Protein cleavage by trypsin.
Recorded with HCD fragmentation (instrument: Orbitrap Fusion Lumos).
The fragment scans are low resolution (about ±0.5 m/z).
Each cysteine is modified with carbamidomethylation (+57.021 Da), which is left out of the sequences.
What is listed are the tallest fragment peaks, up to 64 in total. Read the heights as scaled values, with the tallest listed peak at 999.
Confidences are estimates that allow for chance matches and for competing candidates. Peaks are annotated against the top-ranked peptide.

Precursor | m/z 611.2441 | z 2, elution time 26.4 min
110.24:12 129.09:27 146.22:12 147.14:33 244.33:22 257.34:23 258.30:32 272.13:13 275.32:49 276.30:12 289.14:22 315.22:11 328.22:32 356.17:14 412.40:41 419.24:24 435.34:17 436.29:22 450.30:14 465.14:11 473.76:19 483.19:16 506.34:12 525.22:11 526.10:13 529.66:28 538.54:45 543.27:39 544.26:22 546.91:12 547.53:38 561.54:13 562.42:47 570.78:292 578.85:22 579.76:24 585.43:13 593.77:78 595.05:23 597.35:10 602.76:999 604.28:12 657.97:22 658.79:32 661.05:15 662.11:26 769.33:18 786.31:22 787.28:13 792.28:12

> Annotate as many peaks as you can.
147.14 = y(1), 275.32 = y(2), 412.40 = y(3), 543.27 = y(4), 786.31 = y(6), 289.14 = b(2), 436.29 = b(3), 129.09 = y(1)-H2O, 257.34 = y(2)-H2O, 258.30 = y(2)-NH3, 419.24 = b(3)-NH3, 787.28 = y(6)+i

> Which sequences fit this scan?
* QCM[Oxidation]QDMHQK	high, 99%

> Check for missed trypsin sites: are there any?
None were missed.

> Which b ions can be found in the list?
b2 and b3.

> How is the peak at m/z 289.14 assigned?
The signal at m/z 289.14 is annotated b(2): the first 2 residues (QC), charge 1+.

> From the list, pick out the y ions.
y1, y2, y3, y4 and y6.